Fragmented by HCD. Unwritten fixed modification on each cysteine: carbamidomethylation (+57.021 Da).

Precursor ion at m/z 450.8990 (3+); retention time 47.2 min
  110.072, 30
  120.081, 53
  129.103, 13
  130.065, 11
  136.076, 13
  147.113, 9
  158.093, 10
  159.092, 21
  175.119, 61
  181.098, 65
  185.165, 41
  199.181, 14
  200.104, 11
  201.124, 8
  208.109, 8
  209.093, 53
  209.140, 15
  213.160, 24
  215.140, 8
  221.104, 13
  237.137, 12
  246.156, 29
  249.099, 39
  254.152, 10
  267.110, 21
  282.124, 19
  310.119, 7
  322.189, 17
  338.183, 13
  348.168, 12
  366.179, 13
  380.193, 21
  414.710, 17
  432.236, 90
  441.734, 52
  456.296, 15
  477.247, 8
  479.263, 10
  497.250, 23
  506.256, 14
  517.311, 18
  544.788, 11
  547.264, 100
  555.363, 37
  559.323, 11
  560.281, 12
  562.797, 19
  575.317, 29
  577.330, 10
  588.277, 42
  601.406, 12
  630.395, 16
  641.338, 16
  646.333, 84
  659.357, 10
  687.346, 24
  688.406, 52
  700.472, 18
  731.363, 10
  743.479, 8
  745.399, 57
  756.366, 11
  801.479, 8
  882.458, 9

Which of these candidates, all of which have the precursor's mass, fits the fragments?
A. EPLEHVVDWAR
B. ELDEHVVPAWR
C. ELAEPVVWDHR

Option A: EPLEHVVDWAR.

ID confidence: 0.99
Peak annotations: 175.119 -> y1 | 246.156 -> y2 | 432.236 -> y3 | 547.264 -> y4 | 646.333 -> y5 | 745.399 -> y6 | 882.458 -> y7 | 441.734 -> y7²⁺ | 506.256 -> y8²⁺ | 562.797 -> y9²⁺ | 158.093 -> y1-NH3 | 208.109 -> y3-NH3²⁺ | 497.250 -> y8-H2O²⁺ | 209.093 -> b2-H2O | 588.277 -> b5-H2O | 687.346 -> b6-H2O | 209.140 -> int HV-CO | 237.137 -> int HV | 249.099 -> int EH-H2O | 267.110 -> int EH | 348.168 -> int EHV-H2O | 366.179 -> int EHV | 380.193 -> int LEH | 477.247 -> int PLEH | 479.263 -> int LEHV | 110.072 -> H immonium | 159.092 -> W immonium